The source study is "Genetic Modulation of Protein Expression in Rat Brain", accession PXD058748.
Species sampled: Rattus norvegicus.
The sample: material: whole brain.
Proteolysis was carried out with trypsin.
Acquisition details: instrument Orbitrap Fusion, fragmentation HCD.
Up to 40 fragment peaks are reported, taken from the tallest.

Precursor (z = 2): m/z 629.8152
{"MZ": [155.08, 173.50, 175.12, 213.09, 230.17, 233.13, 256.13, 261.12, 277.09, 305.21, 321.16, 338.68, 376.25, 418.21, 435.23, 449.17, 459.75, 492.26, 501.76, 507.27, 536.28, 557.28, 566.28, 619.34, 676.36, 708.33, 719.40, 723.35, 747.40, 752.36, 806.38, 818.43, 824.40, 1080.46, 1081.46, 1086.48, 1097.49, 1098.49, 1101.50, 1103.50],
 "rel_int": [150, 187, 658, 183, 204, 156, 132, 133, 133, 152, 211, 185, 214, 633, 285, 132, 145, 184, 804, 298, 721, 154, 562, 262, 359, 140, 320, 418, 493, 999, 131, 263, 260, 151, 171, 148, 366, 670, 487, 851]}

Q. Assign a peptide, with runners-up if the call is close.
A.
* (+304.21)-SDSETPYR - 0.95

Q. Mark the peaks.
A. y1 (175.12); cleaved tag (305.21); y2-NH3 (321.16); y3-NH3 (418.21); y3 (435.23); b2 (507.27); y4 (536.28); b4 (723.35); y6 (752.36); b5-H2O (806.38); b5 (824.40)

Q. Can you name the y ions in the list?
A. y1, y3, y4 and y6.